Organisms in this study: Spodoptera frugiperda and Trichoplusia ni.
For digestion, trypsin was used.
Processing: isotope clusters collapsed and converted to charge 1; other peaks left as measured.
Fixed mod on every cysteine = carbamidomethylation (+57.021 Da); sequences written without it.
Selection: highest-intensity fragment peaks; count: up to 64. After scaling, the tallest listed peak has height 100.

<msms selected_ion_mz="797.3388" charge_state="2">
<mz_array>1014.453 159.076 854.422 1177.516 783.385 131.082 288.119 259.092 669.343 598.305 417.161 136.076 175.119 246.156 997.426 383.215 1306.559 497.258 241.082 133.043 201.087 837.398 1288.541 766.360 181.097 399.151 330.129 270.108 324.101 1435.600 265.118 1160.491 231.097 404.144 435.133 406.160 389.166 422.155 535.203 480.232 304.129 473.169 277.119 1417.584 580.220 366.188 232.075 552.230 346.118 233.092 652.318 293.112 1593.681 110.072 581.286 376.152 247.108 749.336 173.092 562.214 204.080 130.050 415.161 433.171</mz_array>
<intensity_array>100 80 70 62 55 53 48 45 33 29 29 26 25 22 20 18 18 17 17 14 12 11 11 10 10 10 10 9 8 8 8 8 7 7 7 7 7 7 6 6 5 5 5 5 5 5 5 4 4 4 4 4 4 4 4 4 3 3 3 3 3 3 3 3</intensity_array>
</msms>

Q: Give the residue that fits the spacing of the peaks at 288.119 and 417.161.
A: Observed difference: 129.042. Matching residue: glutamate (E). Residue mass: 129.043.

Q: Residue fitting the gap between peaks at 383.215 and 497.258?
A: The observed gap, 114.043, agrees with the residue mass of asparagine (N), 114.043.

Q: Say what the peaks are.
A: 175.119 y1 +R | 246.156 y2 +A | 383.215 y3 +H | 497.258 y4 +N | 598.305 y5 +T | 669.343 y6 +A | 783.385 y7 +N | 854.422 y8 +A | 1014.453 y9 +C | 1177.516 y10 +Y | 1306.559 y11 +E | 1435.600 y12 +E | 159.076 b2 +SA | 288.119 b3 +E | 417.161 b4 +E | 580.220 b5 +Y | 366.188 y3-NH3 | 480.232 y4-NH3 | 652.318 y6-NH3 | 766.360 y7-NH3 | 837.398 y8-NH3 | 997.426 y9-NH3 | 1160.491 y10-NH3 | 1288.541 y11-H2O | 1417.584 y12-H2O | 270.108 b3-H2O | 399.151 b4-H2O | 562.214 b5-H2O | 131.082 a2 | 389.166 a4 | 552.230 a5 | 1593.681 p | 173.092 int. AT | 201.087 int. AE | 204.080 int. CA-CO | 231.097 int. EE-CO | 232.075 int. CA | 241.082 int. EE-H2O | 259.092 int. EE | 265.118 int. EY-CO | 293.112 int. EY | 324.101 int. YC | 330.129 int. AEE | 346.118 int. CAN | 404.144 int. EEY-H2O | 422.155 int. EEY | 110.072 Imm-H | 133.043 Imm-C(cam) | 136.076 Imm-Y

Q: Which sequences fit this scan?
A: SAEEYCANATNHAR - firm

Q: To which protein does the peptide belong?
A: La-related protein 7 (SFRICE_011495, A0A2H1VCF0, Spodoptera frugiperda), residues 449 to 462 (not unique: other genes encoding it, 1).

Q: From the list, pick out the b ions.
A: b2, b3, b4 and b5.

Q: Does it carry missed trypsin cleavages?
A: No missed cleavages.

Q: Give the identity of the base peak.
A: m/z 1014.453 is assigned as y9, that is, the last 9 residues (CANATNHAR), charge 1+.